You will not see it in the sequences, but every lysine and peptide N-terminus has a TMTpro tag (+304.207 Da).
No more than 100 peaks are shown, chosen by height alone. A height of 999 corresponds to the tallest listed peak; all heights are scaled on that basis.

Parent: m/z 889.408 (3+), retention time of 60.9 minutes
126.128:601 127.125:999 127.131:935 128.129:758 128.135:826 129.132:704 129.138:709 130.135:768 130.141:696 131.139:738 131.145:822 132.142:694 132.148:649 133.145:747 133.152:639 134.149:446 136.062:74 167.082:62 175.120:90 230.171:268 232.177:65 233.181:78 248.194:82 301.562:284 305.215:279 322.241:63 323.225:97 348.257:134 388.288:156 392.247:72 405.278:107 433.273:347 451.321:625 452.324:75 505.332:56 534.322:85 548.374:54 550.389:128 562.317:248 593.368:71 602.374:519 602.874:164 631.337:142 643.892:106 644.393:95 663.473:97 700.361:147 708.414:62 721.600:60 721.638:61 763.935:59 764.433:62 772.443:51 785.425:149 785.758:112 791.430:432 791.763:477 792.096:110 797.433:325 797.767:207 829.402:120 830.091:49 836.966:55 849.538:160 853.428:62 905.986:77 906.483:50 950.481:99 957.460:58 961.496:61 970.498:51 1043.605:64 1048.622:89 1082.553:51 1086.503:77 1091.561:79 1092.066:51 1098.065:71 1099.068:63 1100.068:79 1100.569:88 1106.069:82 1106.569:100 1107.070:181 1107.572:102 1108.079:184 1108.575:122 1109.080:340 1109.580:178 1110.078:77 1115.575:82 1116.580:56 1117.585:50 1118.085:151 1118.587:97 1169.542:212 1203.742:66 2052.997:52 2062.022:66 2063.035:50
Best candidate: QES[+79.9663]S[+79.9663]EQET[+79.9663]PTRGELVK - fairly confident
Modifications: phosphorylation on S3, phosphorylation on S4 and phosphorylation on T8
Theoretical neutral mass: 2665.1936 Da
Intensity explained: 67%
Backbone bonds with an ion: 7 of 15
Protein: Spectrin beta chain (Sptbn4, Q8VIE5)
Species: Mus musculus
Order taken from the database: S3-T8, P9-R11, G12-E13
Fragment assignments: 451.321 (y1); 550.389 (y2); 663.473 (y3); 849.538 (y5); 1203.742 (y8); 602.374 (y8 2+); 433.273 (b1); 562.317 (b2); 593.368 (y8-H2O 2+); 643.892 (y9-H3PO4 2+); 708.414 (y10-H3PO4 2+); 772.443 (y11-H3PO4 2+); 836.966 (y12-H3PO4 2+); 631.337 (b3-H3PO4); 405.278 (a1); 534.322 (a2); 305.215 (tag ion); 126.128 (reporter); 127.125 (reporter); 127.131 (reporter); 128.129 (reporter); 128.135 (reporter); 129.132 (reporter); 129.138 (reporter); 130.135 (reporter); 130.141 (reporter); 131.139 (reporter); 131.145 (reporter); 132.142 (reporter); 132.148 (reporter); 133.145 (reporter); 133.152 (reporter); 134.149 (reporter); 452.324 (y1 iso1); 602.874 (y8 2+ iso1); 644.393 (y9-H3PO4 2+ iso1)

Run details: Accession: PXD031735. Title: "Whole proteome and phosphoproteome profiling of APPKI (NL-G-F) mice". This one is from Mus musculus. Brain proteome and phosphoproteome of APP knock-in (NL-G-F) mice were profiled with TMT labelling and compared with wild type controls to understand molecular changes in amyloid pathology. Conditions of this sample: material: brain. Proteins were proteolysed with trypsin. Which instrument and fragmentation? Q Exactive HF and HCD.